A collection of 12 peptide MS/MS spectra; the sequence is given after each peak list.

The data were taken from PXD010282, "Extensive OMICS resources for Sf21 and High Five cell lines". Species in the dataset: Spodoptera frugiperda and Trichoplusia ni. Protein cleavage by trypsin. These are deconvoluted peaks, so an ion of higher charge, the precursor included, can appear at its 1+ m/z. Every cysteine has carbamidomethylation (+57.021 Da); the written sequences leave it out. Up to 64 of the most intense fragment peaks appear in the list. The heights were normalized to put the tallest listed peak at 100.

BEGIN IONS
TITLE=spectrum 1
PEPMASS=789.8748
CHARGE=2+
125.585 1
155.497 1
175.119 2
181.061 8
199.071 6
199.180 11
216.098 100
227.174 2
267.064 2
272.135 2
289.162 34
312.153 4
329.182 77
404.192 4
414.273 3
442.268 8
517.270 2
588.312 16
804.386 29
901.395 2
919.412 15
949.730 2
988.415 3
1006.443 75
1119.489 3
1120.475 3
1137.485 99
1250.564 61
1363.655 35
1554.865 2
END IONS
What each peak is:
  175.119 y1 +R
  289.162 y2 +N
  404.192 y3 +D
  517.270 y4 +L
  588.312 y5 +A
  804.386 y7 +SE
  919.412 y8 +D
  1006.443 y9 +S
  1137.485 y10 +M
  1250.564 y11 +I
  1363.655 y12 +L
  216.098 b2 +SQ
  329.182 b3 +L
  442.268 b4 +I
  272.135 y2-NH3
  901.395 y8-H2O
  199.071 b2-NH3
  312.153 b3-NH3
  414.273 a4
  199.180 int LI-CO
  227.174 int LI
Proposed sequence: SQLIMSDSEALDNR (confidence 99%)
Formula: C63H107N19O26S
Theoretical neutral mass: 1577.7355 Da
Protein: TATA element modulatory factor (LOC113498367, A0A7E5W0R4)
Neutral mass: 1577.735 Da

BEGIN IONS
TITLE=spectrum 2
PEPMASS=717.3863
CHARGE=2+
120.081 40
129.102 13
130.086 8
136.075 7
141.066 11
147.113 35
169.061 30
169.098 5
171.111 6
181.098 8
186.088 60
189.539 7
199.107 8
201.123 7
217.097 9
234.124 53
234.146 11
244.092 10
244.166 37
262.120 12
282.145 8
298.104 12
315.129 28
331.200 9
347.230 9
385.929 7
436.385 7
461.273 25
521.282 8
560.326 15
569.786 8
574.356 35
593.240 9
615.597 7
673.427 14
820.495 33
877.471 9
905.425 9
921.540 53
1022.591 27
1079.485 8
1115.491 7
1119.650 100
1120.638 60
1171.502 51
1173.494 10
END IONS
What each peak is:
  147.113 y1 +K
  234.146 y2 +S
  347.230 y3 +L
  461.273 y4 +N
  574.356 y5 +L
  673.427 y6 +V
  820.495 y7 +F
  921.540 y8 +T
  1022.591 y9 +T
  1119.650 y10 +P
  560.326 y10^2
  186.088 b2 +AN
  315.129 b3 +E
  129.102 y1-H2O
  130.086 y1-NH3
  169.061 b2-NH3
  298.104 b3-NH3
  181.098 int PT-H2O
  199.107 int PT
  201.123 int LS
  244.092 int NE
  120.081 imm. F
Proposed sequence: ANEPTTFVLNLSK (confidence 99%)
Formula: C64H104N16O21
Theoretical neutral mass: 1432.7562 Da
Protein: Dolichyl-diphosphooligosaccharide--protein glycosyltransferase subunit 2 (LOC113496346, A0A7E5VSK8)
Neutral mass: 1432.758 Da

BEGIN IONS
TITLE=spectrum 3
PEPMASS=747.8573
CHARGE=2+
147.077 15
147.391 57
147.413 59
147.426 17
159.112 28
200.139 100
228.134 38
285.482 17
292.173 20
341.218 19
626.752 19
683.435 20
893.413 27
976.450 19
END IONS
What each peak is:
  893.413 y8
  228.134 b2 +NI
  341.218 b3 +L
  200.139 a2
Proposed sequence: NILNM(+15.99)SLDTTDNK (confidence 90%)
Formula: C60H103N17O25S
Theoretical neutral mass: 1493.7032 Da
Protein: Nuclear pore complex protein Nup214 (LOC113491935, A0A7E5V9H4)
Neutral mass: 1493.700 Da

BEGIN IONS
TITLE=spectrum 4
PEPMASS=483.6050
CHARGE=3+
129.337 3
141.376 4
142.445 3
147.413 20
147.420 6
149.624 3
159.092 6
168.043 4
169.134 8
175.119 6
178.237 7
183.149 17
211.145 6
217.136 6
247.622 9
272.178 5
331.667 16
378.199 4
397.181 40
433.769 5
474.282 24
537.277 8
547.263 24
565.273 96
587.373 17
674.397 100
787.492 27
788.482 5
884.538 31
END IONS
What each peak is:
  175.119 y1 +R
  474.282 y3 +WL
  587.373 y4 +L
  674.397 y5 +S
  787.492 y6 +L
  884.538 y7 +P
  397.181 b4
  247.622 b5^2 +P
  565.273 b6 +A
  331.667 b7^2 +P
  433.769 y7-H2O^2
  547.263 b6-H2O
  537.277 a6
  183.149 int PL-CO
  211.145 int PL
  159.092 imm. W
Proposed sequence: HTTGPAPLSLWLR (confidence 99%)
Formula: C67H105N19O17
Theoretical neutral mass: 1447.7936 Da
Protein: Acetyl-coenzyme A transporter 1 (LOC113498500, A0A7E5W124)
Neutral mass: 1447.793 Da

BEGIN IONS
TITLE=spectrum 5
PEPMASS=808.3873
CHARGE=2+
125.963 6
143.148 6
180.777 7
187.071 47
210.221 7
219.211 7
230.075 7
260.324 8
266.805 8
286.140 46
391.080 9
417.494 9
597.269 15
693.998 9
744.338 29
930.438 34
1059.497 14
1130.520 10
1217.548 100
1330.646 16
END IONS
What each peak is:
  597.269 y5
  744.338 y6 +F
  930.438 y8 +SV
  1130.520 y10 +AE
  1217.548 y11 +S
  1330.646 y12 +L
  187.071 b2 +DA
  286.140 b3 +V
Proposed sequence: DAVLSAESVFGDMFK (confidence 99%)
Formula: C72H110N16O24S
Theoretical neutral mass: 1614.7600 Da
Neutral mass: 1614.760 Da

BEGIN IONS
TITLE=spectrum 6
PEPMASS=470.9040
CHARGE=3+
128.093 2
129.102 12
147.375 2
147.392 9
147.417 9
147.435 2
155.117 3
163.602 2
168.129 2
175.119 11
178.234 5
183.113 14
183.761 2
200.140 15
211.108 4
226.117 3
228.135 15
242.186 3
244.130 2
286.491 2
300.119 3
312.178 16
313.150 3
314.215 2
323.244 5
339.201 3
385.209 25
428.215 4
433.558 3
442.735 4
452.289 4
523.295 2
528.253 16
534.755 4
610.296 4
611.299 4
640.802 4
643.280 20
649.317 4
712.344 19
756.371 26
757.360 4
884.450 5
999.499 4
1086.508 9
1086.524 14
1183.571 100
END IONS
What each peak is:
  175.119 y1 +R
  312.178 y2 +H
  528.253 y4 +SE
  643.280 y5 +D
  756.371 y6 +L
  884.450 y7 +K
  442.735 y7^2
  999.499 y8 +D
  1086.524 y9 +S
  1183.571 y10 +P
  649.317 y11^2 +N
  228.135 b2 +IN
  534.755 y9-H2O^2
  640.802 y11-NH3^2
  211.108 b2-NH3
  200.140 a2
  242.186 int KL
  244.130 int DK
  300.119 int PSD
  428.215 int PSDK
Proposed sequence: INPSDKLDSEHR (confidence 99%)
Formula: C58H95N19O22
Theoretical neutral mass: 1409.6899 Da
Protein: Uncharacterized protein LOC113508089 (LOC113508089, A0A7E5X397)
Neutral mass: 1409.690 Da

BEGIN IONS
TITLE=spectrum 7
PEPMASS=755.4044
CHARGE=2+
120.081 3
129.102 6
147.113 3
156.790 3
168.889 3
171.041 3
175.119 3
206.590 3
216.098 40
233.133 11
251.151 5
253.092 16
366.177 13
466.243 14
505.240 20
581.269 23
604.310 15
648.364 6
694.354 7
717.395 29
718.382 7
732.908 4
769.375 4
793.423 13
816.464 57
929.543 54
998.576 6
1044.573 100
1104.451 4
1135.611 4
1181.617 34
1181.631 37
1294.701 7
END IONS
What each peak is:
  175.119 y1 +R
  466.243 y3 +QY
  581.269 y4 +D
  694.354 y5 +I
  816.464 b7
  929.543 b8 +I
  1044.573 b9 +D
Proposed sequence: TEKTSRIIDQYR (confidence 90%)
Formula: C64H108N20O22
Theoretical neutral mass: 1508.7947 Da
Protein: MOXD1 homolog 1-like (LOC113499082, A0A7E5W3P6)
Neutral mass: 1508.794 Da

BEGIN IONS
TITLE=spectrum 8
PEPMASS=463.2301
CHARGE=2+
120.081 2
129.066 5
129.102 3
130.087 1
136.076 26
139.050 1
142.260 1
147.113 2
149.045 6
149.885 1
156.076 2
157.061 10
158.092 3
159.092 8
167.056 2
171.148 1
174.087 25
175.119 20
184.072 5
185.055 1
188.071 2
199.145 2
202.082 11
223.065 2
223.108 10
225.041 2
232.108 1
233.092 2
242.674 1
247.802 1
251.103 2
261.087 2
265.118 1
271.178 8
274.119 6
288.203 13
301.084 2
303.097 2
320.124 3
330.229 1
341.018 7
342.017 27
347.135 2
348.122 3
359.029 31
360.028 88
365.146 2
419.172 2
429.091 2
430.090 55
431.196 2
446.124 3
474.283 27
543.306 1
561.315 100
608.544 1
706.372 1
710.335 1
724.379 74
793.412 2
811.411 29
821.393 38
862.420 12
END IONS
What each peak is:
  175.119 y1 +R
  288.203 y2 +I
  474.283 y3 +W
  561.315 y4 +S
  724.379 y5 +Y
  811.411 y6 +S
  202.082 b2 +NS
  365.146 b3 +Y
  158.092 y1-NH3
  271.178 y2-NH3
  543.306 y4-H2O
  706.372 y5-H2O
  184.072 b2-H2O
  185.055 b2-NH3
  347.135 b3-H2O
  348.122 b3-NH3
  174.087 a2
  223.108 int SY-CO
  233.092 int SY-H2O
  251.103 int SY
  274.119 int SW
  136.076 imm. Y
  159.092 imm. W
Proposed sequence: NSYSWIR (confidence 99%)
Formula: C42H60N12O12
Theoretical neutral mass: 924.4454 Da
Protein: Glycosylphosphatidylinositol anchor attachment 1 protein (LOC113493745, A0A7E5VH66)
Neutral mass: 924.446 Da

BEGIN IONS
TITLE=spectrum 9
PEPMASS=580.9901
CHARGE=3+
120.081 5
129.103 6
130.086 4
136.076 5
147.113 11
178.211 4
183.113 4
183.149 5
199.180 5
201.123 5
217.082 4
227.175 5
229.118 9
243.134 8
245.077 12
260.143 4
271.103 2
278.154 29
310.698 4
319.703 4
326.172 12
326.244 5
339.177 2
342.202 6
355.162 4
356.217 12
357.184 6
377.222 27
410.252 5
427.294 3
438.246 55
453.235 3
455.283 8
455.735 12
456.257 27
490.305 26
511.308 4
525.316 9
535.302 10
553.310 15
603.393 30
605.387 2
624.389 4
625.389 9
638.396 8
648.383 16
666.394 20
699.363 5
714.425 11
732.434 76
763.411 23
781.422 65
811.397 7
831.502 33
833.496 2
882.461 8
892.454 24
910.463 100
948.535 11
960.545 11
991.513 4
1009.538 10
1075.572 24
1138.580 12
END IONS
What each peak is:
  147.113 y1 +K
  278.154 y2 +M
  377.222 y3 +V
  490.305 y4 +L
  603.393 y5 +L
  732.434 y6 +E
  831.502 y7 +V
  960.545 y8 +E
  1075.572 y9 +D
  456.257 b4
  553.310 b5 +P
  666.394 b6 +I
  781.422 b7 +D
  910.463 b8 +E
  455.735 b8^2
  1009.538 b9 +V
  1138.580 b10 +E
  129.103 y1-H2O
  130.086 y1-NH3
  260.143 y2-H2O
  714.425 y6-H2O
  339.177 b3-H2O
  438.246 b4-H2O
  535.302 b5-H2O
  648.383 b6-H2O
  763.411 b7-H2O
  892.454 b8-H2O
  525.316 a5
  638.396 a6
  199.180 int LL-CO
  201.123 int ID-CO
  217.082 int DE-CO
  227.175 int LL
  229.118 int ID
  243.134 int EL
  245.077 int DE
  326.172 int PID
  326.244 int LLV
  342.202 int VEL
  356.217 int ELL
Proposed sequence: EARVPIDEVELLVMK (confidence 99%)
Formula: C77H133N19O24S
Theoretical neutral mass: 1739.9492 Da
Protein: 26S proteasome non-ATPase regulatory subunit 13 (LOC118280467, A0A2H1VPB4)
Neutral mass: 1739.948 Da

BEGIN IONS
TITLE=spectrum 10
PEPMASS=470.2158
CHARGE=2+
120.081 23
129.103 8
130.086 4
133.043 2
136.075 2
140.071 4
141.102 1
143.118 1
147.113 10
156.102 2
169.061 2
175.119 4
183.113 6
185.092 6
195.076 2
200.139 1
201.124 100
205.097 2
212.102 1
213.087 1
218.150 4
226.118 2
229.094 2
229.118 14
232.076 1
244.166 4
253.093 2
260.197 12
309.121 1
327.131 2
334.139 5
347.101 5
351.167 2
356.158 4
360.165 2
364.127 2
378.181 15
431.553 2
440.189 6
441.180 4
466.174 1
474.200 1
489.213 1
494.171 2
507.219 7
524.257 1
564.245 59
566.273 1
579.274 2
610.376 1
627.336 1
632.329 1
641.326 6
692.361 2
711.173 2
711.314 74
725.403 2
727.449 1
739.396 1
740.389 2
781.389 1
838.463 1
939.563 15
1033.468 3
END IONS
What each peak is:
  147.113 y1 +K
  218.150 y2 +A
  378.181 y3 +C
  507.219 y4 +E
  564.245 y5 +G
  711.314 y6 +F
  356.158 y6^2
  229.118 b2 +DL
  129.103 y1-H2O
  130.086 y1-NH3
  200.139 y2-H2O
  489.213 y4-H2O
  201.124 a2
  205.097 int FG
  232.076 int CA
  334.139 int FGE
  347.101 int GEC
  494.171 int FGEC
  120.081 imm. F
  133.043 imm. C(cam)
Proposed sequence: DLFGECAK (confidence 99%)
Formula: C40H62N10O14S
Theoretical neutral mass: 938.4168 Da
Neutral mass: 938.417 Da

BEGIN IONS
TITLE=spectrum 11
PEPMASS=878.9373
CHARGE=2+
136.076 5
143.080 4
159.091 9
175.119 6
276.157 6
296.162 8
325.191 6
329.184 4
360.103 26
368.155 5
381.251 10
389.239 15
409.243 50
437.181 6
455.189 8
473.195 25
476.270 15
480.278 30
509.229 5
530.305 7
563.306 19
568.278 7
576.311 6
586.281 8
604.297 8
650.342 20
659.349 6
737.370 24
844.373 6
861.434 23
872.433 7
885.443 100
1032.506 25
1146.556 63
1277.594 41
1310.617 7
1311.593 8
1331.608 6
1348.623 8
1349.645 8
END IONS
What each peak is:
  175.119 y1 +R
  530.305 y4 +QLN
  659.349 y5 +E
  885.443 y7 +PE
  1032.506 y8 +F
  1146.556 y9 +N
  1277.594 y10 +M
  1348.623 y11 +A
  296.162 b3 +(-17.03)-QAL
  409.243 b4 +L
  480.278 b5 +A
  872.433 b8 +MNF
  1331.608 y11-NH3
  381.251 a4
Proposed sequence: (-17.03)-QALLAMNFPEEQLNR (confidence 99%)
Formula: C77H121N21O24S
Theoretical neutral mass: 1755.8614 Da
Protein: tRNA (adenine(58)-N(1))-methyltransferase non-catalytic subunit TRM6 (LOC113492606, A0A7E5VCB6)
Neutral mass: 1755.860 Da

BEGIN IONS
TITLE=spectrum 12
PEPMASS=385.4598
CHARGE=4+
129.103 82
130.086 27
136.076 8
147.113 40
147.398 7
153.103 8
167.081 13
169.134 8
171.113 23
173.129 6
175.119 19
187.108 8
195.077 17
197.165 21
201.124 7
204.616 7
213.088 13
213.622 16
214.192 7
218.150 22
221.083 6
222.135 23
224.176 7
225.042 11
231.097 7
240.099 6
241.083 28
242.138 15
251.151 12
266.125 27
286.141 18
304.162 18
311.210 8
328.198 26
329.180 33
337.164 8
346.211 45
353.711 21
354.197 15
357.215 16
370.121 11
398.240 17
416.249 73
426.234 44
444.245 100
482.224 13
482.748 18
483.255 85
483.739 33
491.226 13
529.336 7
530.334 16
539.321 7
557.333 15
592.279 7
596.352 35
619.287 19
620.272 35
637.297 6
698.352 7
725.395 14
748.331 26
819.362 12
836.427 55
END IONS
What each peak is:
  147.113 y1 +K
  218.150 y2 +A
  346.211 y3 +Q
  242.138 y4^2 +H
  596.352 y5 +L
  725.395 y6 +E
  357.215 b3 +KID
  444.245 b4 +S
  557.333 b5 +L
  129.103 y1-H2O
  130.086 y1-NH3
  201.124 y2-NH3
  328.198 y3-H2O
  329.180 y3-NH3
  354.197 y6-H2O^2
  836.427 y7-H2O
  482.748 y8-H2O^2
  224.176 b2-H2O
  426.234 b4-H2O
  213.622 b4-H2O^2
  539.321 b5-H2O
  214.192 a2
  416.249 a4
  529.336 a5
  337.164 int HQA
Proposed sequence: KIDSLQEELHQAK (confidence 99%)
Formula: C66H111N19O23
Theoretical neutral mass: 1537.8100 Da
Protein: Ribosome-binding protein 1-like isoform X1 (LOC113504836, A0A7E5WSG9)
Neutral mass: 1537.810 Da